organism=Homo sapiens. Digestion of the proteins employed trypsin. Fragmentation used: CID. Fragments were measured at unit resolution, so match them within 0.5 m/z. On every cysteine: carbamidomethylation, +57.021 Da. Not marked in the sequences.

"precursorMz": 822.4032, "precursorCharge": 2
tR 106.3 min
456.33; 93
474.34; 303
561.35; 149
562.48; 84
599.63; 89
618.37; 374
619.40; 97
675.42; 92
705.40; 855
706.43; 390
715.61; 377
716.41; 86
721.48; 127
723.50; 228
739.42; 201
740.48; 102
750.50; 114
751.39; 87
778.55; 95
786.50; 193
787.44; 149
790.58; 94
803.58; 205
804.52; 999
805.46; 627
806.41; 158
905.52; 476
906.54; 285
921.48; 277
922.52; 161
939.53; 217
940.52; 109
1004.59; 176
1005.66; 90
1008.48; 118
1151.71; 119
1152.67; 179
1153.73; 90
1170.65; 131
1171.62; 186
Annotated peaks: 474.34 -> y4; 561.35 -> y5 +S; 618.37 -> y6 +G; 705.40 -> y7 +S; 804.52 -> y8 +V; 905.52 -> y9 +T; 1004.59 -> y10 +V; 1151.71 -> y11 +F; 715.61 -> y13 2+ +MM[+15.9949]; 739.42 -> b6; 939.53 -> b8 +TV; 1170.65 -> b11 +SGS; 456.33 -> y4-H2O; 786.50 -> y8-H2O; 721.48 -> b6-H2O; 921.48 -> b8-H2O; 1008.48 -> b9-H2O; 1152.67 -> b11-H2O; 619.40 -> y6 iso1; 706.43 -> y7 iso1; 740.48 -> b6 iso1; 805.46 -> y8 iso1; 906.54 -> y9 iso1; 922.52 -> b8-H2O iso1; 940.52 -> b8 iso1; 1005.66 -> y10 iso1; 1153.73 -> b11-H2O iso1
Peptide call: TLMM[+15.9949]FVTVSGSPTEK 0.65 or TLM[+15.9949]MFVTVSGSPTEK 0.30
Source protein: LRP chaperone MESD (MESD, Q14696)
Residues: 113-127